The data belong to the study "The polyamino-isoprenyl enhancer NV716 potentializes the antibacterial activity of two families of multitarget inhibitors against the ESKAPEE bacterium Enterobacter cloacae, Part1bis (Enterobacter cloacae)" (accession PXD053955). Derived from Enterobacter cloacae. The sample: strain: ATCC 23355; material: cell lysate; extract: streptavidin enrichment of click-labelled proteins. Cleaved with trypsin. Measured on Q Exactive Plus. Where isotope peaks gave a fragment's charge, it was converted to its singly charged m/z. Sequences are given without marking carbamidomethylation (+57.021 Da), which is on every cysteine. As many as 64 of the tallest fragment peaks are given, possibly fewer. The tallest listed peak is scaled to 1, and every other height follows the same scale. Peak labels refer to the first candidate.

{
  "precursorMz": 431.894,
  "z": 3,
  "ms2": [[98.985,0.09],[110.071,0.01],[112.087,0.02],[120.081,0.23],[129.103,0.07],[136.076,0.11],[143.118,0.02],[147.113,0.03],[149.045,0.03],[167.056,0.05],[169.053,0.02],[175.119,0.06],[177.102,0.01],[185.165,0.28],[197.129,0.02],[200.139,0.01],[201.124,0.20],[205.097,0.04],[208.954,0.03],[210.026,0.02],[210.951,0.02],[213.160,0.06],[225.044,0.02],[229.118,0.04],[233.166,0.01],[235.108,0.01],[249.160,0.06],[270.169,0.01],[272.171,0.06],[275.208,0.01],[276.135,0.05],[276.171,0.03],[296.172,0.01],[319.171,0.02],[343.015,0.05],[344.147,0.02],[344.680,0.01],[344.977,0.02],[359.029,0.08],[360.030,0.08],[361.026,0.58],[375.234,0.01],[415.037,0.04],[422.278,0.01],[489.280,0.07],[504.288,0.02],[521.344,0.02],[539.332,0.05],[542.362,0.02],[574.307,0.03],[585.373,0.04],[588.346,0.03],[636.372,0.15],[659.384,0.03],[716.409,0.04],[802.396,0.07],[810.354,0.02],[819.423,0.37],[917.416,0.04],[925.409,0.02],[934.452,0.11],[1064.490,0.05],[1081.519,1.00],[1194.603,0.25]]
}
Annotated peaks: {"y_1": 175.119, "y_2": 272.171, "y_4^2": 296.172, "y_6": 819.423, "y_7": 934.452, "y_8": 1081.519, "y_9": 1194.603, "b_2": 213.160, "y_4-NH3": 574.307, "y_5-NH3^2": 344.680, "y_6-NH3": 802.396, "y_7-NH3": 917.416, "y_8-NH3": 1064.490, "a_2": 185.165, "immonium R-NH3": 112.087, "immonium F": 120.081, "immonium Y": 136.076}
Proposed sequence: VIFDNNYRPR (0.99)
Calculated monoisotopic mass: 1292.6626 Da
Intensity explained: 54%
Bonds covered: 7 of 9
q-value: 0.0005
Neutral mass: 1292.660 Da
Residues whose order the peaks leave open: Y7-R8